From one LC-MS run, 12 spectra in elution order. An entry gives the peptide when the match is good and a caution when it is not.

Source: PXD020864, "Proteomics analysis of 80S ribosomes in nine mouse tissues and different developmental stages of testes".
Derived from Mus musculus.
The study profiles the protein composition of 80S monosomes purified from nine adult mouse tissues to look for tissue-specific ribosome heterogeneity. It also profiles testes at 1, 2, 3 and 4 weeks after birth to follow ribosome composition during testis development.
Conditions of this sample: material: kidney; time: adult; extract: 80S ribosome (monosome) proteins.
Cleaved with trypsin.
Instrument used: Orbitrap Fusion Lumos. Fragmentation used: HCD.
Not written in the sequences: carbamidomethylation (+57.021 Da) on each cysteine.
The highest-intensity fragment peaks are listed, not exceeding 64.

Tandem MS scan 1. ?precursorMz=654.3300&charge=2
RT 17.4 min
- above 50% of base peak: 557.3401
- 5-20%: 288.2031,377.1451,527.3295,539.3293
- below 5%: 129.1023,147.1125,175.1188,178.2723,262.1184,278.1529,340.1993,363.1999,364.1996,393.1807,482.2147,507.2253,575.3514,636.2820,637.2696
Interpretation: KEETTVEVNMK
ID confidence: 60%
Explained peaks:
  129.1023 y1-H2O
  147.1125 y1
  278.1529 y2

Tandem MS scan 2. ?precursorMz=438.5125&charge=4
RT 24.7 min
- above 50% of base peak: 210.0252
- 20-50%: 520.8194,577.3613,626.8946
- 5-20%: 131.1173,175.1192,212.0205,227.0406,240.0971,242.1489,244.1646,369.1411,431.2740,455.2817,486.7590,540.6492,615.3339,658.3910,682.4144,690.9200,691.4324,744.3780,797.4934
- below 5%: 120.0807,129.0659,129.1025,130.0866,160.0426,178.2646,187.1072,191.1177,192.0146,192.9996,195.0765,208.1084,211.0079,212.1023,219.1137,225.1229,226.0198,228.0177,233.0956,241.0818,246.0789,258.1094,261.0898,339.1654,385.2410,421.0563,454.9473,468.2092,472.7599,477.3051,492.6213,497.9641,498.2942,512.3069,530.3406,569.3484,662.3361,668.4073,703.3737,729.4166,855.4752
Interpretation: LQEQVLSRPAVVQKR
ID confidence: 99%
Molecular formula: C76H135N25O22; Monoisotopic mass: 1750.0214 Da; Residues whose order the peaks leave open: L1-Q2, P9-V11, Q13-K14
Explained peaks:
  175.1192 y1
  225.1229 b2-NH3
  242.1489 b2
  385.2410 y10^3
  431.2740 y3
  477.3051 y8^2
  512.3069 y9-NH3^2
  520.8194 y9^2
  530.3406 y4
  577.3613 y10^2
  626.8946 y11^2
  682.4144 y12-NH3^2
  690.9200 y12^2
  797.4934 y7

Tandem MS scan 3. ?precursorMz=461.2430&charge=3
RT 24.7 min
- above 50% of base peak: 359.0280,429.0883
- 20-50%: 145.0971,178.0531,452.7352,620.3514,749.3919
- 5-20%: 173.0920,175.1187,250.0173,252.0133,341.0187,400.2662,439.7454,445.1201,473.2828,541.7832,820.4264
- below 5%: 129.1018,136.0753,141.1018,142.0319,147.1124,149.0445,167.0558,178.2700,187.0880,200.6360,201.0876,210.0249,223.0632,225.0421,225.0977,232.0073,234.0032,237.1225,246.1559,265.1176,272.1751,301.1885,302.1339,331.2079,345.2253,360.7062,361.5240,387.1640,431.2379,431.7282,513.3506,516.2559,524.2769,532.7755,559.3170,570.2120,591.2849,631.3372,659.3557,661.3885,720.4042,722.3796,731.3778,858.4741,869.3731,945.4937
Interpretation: LWHSTEDIPKR
ID confidence: 90%
Molecular formula: C62H96N18O18; Monoisotopic mass: 1380.7150 Da; Residues whose order the peaks leave open: L1-W2, T5-D7, P9-K10
Explained peaks:
  175.1187 y1
  200.6360 y3^2
  272.1751 a2
  361.5240 y9^3
  400.2662 y3
  513.3506 y4
  532.7755 y9-H2O^2
  541.7832 y9^2
  858.4741 y7
  869.3731 b7
  945.4937 y8
Looks chimeric with: TAEFQVAR/2 at m/z 461.24, with b2 173.0920, y2 246.1559, b3 302.1339, y3 345.2253, y4 473.2828, y5 620.3514, y6 749.3919, y7 820.4264

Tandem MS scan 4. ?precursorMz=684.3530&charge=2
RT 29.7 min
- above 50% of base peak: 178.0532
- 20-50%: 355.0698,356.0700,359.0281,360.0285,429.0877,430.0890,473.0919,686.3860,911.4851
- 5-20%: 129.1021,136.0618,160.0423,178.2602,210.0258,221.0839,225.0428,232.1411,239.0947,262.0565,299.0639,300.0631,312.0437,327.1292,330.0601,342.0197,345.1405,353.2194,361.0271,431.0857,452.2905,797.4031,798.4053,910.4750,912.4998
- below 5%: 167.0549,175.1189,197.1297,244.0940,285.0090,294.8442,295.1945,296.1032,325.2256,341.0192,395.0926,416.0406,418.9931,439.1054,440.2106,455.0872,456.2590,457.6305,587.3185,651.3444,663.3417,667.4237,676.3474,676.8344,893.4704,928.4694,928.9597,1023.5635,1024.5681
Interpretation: AGDTILNSNHIGR
ID confidence: 90%
Molecular formula: C56H94N20O20; Monoisotopic mass: 1366.6953 Da; Residues whose order the peaks leave open: A1-D3, N7-I11
Explained peaks:
  175.1189 y1
  232.1411 y2
  244.0940 b3
  327.1292 b4-H2O
  345.1405 b4
  440.2106 b5-H2O
  797.4031 y7
  893.4704 y8-NH3
  910.4750 y8
  1023.5635 y9
  1024.5681 y9 13C

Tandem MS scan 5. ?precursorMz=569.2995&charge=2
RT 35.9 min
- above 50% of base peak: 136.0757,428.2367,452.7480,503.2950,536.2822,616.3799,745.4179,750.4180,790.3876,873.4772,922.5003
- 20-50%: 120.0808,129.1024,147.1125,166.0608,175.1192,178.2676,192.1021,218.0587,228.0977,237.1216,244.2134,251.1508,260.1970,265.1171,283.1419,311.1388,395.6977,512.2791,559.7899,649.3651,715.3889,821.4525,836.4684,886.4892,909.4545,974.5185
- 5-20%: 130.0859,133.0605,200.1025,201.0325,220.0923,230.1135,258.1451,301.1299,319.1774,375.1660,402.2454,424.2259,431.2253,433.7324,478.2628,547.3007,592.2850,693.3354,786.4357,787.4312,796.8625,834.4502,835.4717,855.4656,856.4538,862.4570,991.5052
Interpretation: YTQELTLNR
ID confidence: 99%
Molecular formula: C49H80N14O17; Monoisotopic mass: 1136.5826 Da; Residues whose order the peaks leave open: L7-N8
Explained peaks:
  136.0757 Y immonium
  175.1192 y1
  237.1216 a2
  265.1171 b2
  375.1660 b3-H2O
  402.2454 y3
  428.2367 y7-H2O^2
  503.2950 y4
  616.3799 y5
  745.4179 y6
  855.4656 y7-H2O
  856.4538 y7-NH3
  873.4772 y7
  974.5185 y8
Looks chimeric with: GCTATLGNFAK/2 at m/z 570.28, with y1 147.1125, b2 218.0587, y5 536.2822, y6 649.3651, y7 750.4180, y8 821.4525, y9 922.5003

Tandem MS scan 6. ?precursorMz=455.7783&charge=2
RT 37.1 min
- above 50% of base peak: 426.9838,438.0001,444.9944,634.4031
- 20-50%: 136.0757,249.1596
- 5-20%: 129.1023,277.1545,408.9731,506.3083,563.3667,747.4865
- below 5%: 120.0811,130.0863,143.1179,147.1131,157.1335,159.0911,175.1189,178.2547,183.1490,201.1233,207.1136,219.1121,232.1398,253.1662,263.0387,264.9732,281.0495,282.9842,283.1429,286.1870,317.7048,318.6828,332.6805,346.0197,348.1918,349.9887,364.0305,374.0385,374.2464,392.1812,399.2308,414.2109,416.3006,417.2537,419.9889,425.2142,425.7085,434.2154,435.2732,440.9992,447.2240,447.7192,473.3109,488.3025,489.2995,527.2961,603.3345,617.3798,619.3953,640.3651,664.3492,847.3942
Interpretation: YLAFLRK
ID confidence: 99%
Molecular formula: C45H71N11O9; Monoisotopic mass: 909.5436 Da; Residues whose order the peaks leave open: L5-R6
Explained peaks:
  120.0811 F immonium
  129.1023 y1-H2O
  130.0863 y1-NH3
  136.0757 Y immonium
  147.1131 y1
  219.1121 int(AF)
  249.1596 a2
  277.1545 b2
  286.1870 y2-NH3
  317.7048 y5^2
  348.1918 b3
  374.2464 y6^2
  416.3006 y3
  563.3667 y4
  617.3798 y5-NH3
  634.4031 y5
  747.4865 y6

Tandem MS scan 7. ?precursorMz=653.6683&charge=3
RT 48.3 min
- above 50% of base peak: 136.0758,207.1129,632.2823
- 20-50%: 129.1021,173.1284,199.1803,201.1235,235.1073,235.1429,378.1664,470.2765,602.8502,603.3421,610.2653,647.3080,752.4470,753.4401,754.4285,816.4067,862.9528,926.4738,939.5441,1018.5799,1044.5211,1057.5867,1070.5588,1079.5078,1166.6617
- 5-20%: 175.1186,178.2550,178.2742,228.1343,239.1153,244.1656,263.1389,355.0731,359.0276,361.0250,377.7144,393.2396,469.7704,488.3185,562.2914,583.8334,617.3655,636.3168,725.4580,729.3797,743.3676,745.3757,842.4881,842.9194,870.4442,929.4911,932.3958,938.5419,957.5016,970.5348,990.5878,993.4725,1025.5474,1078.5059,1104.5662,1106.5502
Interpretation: AYEAQTEPVLQYYQKK
ID confidence: 85%
Molecular formula: C90H135N21O28; Monoisotopic mass: 1957.9785 Da; Residues whose order the peaks leave open: A1-Y2, E3-E7, P8-V9, L10-Q11, Y12-K16
Explained peaks:
  129.1021 y1-H2O
  136.0758 Y immonium
  207.1129 a2
  235.1073 b2
  583.8334 y9^2
  729.3797 y5
  862.9528 y14^2
  970.5348 y7
  1166.6617 y9
Looks chimeric with: GCSHTFIEVGDHESLLR/3 at m/z 652.98, with y1 175.1186, y4 488.3185, y5 617.3655, y8 926.4738, b8 932.3958

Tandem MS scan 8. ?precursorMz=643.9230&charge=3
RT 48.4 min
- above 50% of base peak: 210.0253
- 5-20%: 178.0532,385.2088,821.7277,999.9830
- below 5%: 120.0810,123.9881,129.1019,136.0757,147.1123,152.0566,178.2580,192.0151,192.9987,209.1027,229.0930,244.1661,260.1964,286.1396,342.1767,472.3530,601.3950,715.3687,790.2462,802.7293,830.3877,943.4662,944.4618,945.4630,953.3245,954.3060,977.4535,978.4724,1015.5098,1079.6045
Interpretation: CMHGGSCYFDENDLPK
ID confidence: 90%
Molecular formula: C80H116N22O28S3; Monoisotopic mass: 1928.7492 Da; Residues whose order the peaks leave open: C1-C7, E11-L14
Explained peaks:
  120.0810 F immonium
  129.1019 y1-H2O
  136.0757 Y immonium
  147.1123 y1
  244.1661 y2
  715.3687 y6
  790.2462 b7
  830.3877 y7
  953.3245 b8
  977.4535 y8

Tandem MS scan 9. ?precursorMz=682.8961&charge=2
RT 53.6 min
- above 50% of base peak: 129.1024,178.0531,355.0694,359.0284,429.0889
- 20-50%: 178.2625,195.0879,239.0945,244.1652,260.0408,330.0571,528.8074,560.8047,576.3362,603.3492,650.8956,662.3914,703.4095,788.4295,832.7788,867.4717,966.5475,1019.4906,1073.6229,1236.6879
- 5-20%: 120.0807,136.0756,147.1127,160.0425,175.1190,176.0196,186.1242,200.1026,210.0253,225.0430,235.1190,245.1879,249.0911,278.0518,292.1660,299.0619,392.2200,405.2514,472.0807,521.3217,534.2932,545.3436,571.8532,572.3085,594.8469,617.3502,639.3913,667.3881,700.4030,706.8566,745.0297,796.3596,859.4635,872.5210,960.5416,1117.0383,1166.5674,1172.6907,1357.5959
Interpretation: KYLEKPITM[Oxidation]LL
ID confidence: 99%
Molecular formula: C64H109N13O17S; Monoisotopic mass: 1363.7785 Da; Residues whose order the peaks leave open: P6-I7
Explained peaks:
  136.0756 Y immonium
  245.1879 y2
  292.1660 b2
  392.2200 y3
  405.2514 b3
  528.8074 y9-NH3^2
  534.2932 b4
  560.8047 b9^2
  617.3502 b10^2
  650.8956 parent-CH4SO^2
  662.3914 b5
  703.4095 y6
  872.5210 b7
  960.5416 y8
  1073.6229 y9
  1172.6907 y10-CH4SO
  1236.6879 y10

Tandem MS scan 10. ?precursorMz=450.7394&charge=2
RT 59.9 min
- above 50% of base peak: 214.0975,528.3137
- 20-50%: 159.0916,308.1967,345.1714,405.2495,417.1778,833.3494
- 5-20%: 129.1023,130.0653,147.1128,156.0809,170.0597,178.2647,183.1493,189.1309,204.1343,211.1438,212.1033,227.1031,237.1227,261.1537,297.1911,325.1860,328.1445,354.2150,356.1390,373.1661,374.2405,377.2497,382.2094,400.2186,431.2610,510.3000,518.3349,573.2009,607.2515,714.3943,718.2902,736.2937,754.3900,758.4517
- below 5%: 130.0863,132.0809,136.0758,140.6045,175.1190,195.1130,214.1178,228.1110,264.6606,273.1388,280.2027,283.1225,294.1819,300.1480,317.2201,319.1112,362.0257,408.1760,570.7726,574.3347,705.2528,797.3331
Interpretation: WWPGGLGK
ID confidence: 99%
Molecular formula: C45H61N11O9; Monoisotopic mass: 899.4654 Da; Residues whose order the peaks leave open: none
Explained peaks:
  129.1023 y1-H2O
  130.0863 y1-NH3
  147.1128 y1
  159.0916 W immonium
  204.1343 y2
  212.1033 int(PGG)
  264.6606 y6^2
  317.2201 y3
  325.1860 int(PGGL)
  345.1714 a2
  373.1661 b2
  374.2405 y4
  382.2094 int(PGGLG)
  431.2610 y5
  528.3137 y6
  714.3943 y7

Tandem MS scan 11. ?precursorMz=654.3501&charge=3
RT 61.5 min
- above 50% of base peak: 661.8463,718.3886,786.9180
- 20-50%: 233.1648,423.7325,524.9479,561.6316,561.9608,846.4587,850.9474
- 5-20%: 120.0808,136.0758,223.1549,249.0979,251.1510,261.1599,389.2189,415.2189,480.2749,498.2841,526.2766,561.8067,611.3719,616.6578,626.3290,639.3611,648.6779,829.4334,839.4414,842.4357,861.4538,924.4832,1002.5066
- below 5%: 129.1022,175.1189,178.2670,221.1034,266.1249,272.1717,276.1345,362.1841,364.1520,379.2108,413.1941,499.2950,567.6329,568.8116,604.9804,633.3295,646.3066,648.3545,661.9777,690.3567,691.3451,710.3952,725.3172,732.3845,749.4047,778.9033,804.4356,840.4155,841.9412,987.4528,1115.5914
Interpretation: LFQHIAEYLPSYARPR
ID confidence: 99%
Molecular formula: C92H137N25O23; Monoisotopic mass: 1960.0319 Da; Residues whose order the peaks leave open: S11-R14
Explained peaks:
  120.0808 F immonium
  136.0758 Y immonium
  175.1189 y1
  223.1549 int(HI-CO)
  233.1648 a2
  251.1510 int(HI)
  261.1599 b2
  266.1249 int(QH)
  272.1717 y2
  276.1345 int(FQ)
  364.1520 int(AEY)
  379.2108 int(QHI)
  389.2189 b3
  413.1941 int(FQH)
  415.2189 y7-NH3^2
  423.7325 y7^2
  480.2749 y8^2
  498.2841 a4
  524.9479 y13^3
  526.2766 b4
  561.8067 y9^2
  567.6329 y14^3
  616.6578 y15^3
  626.3290 y10^2
  639.3611 b5
  648.3545 parent-H2O^3
  648.6779 parent-NH3^3
  661.8463 y11^2
  710.3952 b6
  718.3886 y12^2
  732.3845 y6-NH3
  749.4047 y6
  786.9180 y13^2
  829.4334 y7-NH3
  839.4414 b7
  841.9412 y14-H2O^2
  842.4357 y14-NH3^2
  846.4587 y7
  850.9474 y14^2
  924.4832 y15^2
  1002.5066 b8
  1115.5914 b9

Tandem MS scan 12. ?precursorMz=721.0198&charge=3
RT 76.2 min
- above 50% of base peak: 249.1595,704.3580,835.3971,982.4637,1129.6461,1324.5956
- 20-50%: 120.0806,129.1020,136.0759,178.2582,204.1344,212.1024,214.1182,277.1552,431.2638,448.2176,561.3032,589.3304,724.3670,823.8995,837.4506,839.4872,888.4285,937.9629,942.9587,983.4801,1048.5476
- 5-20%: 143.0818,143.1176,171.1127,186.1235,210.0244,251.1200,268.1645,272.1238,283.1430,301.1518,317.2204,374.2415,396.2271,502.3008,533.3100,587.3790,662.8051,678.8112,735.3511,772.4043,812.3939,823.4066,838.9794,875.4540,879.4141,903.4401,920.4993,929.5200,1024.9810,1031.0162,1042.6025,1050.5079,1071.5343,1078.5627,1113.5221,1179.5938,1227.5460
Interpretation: IYFGKDIPNMFMDSAGGLGK
ID confidence: 99%
Molecular formula: C98H149N23O28S2; Monoisotopic mass: 2160.0384 Da; Residues whose order the peaks leave open: I1-Y2, F3-D6, G19-K20
Explained peaks:
  120.0806 F immonium
  129.1020 y1-H2O
  136.0759 Y immonium
  143.1176 int(GL-CO)
  171.1127 int(GL)
  186.1235 y2-H2O
  204.1344 y2
  212.1024 int(PN)
  249.1595 a2
  277.1552 b2
  301.1518 int(GKD)
  317.2204 y3
  374.2415 y4
  396.2271 a3
  431.2638 y5
  448.2176 int(FGKD)
  502.3008 y6
  589.3304 y7
  662.8051 y13^2
  704.3580 y8
  724.3670 b6
  835.3971 y9
  837.4506 b7
  942.9587 y18^2
  982.4637 y10
  1048.5476 b9
  1113.5221 y11
  1179.5938 b10
  1227.5460 y12
  1324.5956 y13